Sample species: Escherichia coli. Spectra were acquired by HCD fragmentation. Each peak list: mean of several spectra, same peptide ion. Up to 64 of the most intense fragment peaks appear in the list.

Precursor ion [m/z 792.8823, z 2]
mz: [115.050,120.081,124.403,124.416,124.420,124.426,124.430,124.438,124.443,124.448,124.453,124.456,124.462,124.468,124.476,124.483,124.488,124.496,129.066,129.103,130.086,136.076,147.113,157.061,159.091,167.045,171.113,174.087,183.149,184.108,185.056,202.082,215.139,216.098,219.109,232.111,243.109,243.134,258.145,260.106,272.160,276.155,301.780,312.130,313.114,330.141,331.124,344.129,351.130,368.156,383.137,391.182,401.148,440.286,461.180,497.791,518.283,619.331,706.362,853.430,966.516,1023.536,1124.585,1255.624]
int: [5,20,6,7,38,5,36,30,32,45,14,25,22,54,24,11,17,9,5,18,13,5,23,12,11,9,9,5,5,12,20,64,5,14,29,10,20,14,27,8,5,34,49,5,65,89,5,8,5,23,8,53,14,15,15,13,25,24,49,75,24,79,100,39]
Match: SNQMTGLFSTI[Methyl]DEK
Probability correct: 99%
Intensity explained: 60% | Order taken from the database: S1-N2
Annotated peaks: [(120.081, "immonium F"), (129.103, "y1-H2O"), (130.086, "y1-NH3"), (147.113, "y1"), (171.113, "int. GL"), (174.087, "a2"), (185.056, "b2-NH3"), (202.082, "b2"), (215.139, "int. I[Methyl]D-CO"), (232.111, "int. QM-CO"), (243.109, "int. NQ"), (243.134, "int. I[Methyl]D"), (258.145, "y2-H2O"), (260.106, "int. QM"), (272.160, "int. TGL"), (276.155, "y2"), (312.130, "b3-H2O"), (313.114, "b3-NH3"), (330.141, "b3"), (391.182, "y3"), (461.180, "b4"), (518.283, "y4"), (619.331, "y5"), (706.362, "y6"), (853.430, "y7"), (966.516, "y8"), (1023.536, "y9"), (1124.585, "y10"), (1255.624, "y11")]